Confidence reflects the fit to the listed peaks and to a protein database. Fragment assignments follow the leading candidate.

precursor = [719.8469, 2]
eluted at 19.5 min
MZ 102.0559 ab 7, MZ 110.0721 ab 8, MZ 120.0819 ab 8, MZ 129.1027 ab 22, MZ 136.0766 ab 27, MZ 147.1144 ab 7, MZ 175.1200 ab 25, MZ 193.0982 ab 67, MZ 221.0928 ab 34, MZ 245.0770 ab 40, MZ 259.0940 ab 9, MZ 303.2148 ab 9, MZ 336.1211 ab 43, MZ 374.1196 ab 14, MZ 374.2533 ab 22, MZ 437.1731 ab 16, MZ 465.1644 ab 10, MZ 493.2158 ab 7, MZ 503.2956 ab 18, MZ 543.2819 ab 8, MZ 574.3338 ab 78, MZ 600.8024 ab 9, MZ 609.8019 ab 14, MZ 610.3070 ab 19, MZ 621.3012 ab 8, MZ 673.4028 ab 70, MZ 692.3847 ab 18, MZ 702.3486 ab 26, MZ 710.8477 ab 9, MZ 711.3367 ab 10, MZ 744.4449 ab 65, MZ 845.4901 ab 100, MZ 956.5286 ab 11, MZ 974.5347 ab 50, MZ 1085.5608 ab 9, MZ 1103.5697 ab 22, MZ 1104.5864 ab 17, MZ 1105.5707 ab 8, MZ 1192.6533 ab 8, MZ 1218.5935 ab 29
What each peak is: 175.1200 (y1), 303.2148 (y2), 374.2533 (y3), 503.2956 (y4), 574.3338 (y5), 673.4028 (y6), 744.4449 (y7), 845.4901 (y8), 974.5347 (y9), 1103.5697 (y10), 1218.5935 (y11), 609.8019 (y11++), 221.0928 (b2), 336.1211 (b3), 465.1644 (b4), 956.5286 (y9-H2O), 1085.5608 (y10-H2O), 543.2819 (y10-H2O++), 600.8024 (y11-H2O++), 193.0982 (a2), 710.8477 (prec-H2O++), 711.3367 (prec-NH3++), 245.0770 (internal DE), 259.0940 (internal EE), 374.1196 (internal DEE), 102.0559 (imm E), 136.0766 (imm Y), 610.3070 (y11++ isotope)
Likeliest peptide: GYDEETAVAEAKR
Confidence: near certain, 99%
PTMs: none | Calculated monoisotopic mass: 1437.6736 Da | Precursor error: +3.9 ppm | Matched intensity: 84% | Bonds covered: 11 of 12 | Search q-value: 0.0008 | Protein: Glutamate synthase (NADPH/NADH) small chain (SAMN02745219_02206, A0A1M6I5E3) | Neutral mass: 1437.679 Da | Specificity: one end was not made by the enzyme | Stretches of unproven order: G1-Y2

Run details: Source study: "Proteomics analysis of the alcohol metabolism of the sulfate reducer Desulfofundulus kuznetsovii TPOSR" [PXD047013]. The sample under study is from Desulfofundulus sp. TPOSR. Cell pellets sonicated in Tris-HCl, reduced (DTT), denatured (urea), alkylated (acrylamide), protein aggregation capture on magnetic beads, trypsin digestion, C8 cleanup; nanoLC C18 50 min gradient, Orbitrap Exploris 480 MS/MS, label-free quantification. Protein cleavage by trypsin. Note that the data were acquired on Orbitrap Exploris 480 with HCD fragmentation.